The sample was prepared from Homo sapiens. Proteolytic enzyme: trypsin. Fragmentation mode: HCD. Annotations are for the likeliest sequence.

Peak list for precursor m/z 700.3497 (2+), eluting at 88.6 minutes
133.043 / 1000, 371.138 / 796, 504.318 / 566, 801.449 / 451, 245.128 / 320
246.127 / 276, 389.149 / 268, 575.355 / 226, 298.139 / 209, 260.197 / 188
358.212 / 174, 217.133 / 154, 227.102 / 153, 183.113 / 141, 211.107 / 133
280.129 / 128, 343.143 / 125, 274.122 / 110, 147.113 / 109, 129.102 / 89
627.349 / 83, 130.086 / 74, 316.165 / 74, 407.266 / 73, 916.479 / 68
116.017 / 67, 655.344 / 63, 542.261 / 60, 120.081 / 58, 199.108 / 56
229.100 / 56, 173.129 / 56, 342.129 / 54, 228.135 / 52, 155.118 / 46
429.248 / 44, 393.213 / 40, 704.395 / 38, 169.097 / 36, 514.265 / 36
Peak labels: 147.113 [y1 +K] | 260.197 [y2 +L] | 407.266 [y3 +F] | 504.318 [y4 +P] | 575.355 [y5 +A] | 704.395 [y6 +E] | 801.449 [y7 +P] | 916.479 [y8 +D] | 211.107 [b2 +[Gln->pyro-Glu]-QV] | 371.138 [b3 +C[Carbamidomethyl]] | 129.102 [y1-H2O] | 130.086 [y1-NH3] | 183.113 [a2] | 343.143 [a3] | 169.097 [internal AP] | 199.108 [internal PE-CO] | 217.133 [internal PF-CO] | 227.102 [internal PE] | 245.128 [internal PF] | 246.127 [internal C[Carbamidomethyl]L-CO] | 274.122 [internal C[Carbamidomethyl]L] | 280.129 [internal PEA-H2O] | 298.139 [internal PEA] | 316.165 [internal APF] | 342.129 [internal DPE] | 358.212 [internal PFL] | 389.149 [internal C[Carbamidomethyl]LD] | 429.248 [internal APFL] | 542.261 [internal PEAPF] | 655.344 [internal PEAPFL] | 120.081 [immonium F] | 133.043 [immonium C(cam)]
Best match: [Gln->pyro-Glu]-QVC[Carbamidomethyl]LDPEAPFLK
P(correct): 99%
Bonds covered: 10 of 11; From protein: C-X-C motif chemokine 6 (CXCL6, P80162); Protein's organism: Homo sapiens; Observed mass: 1398.685 Da; Order not shown by the fragments: Q1-V2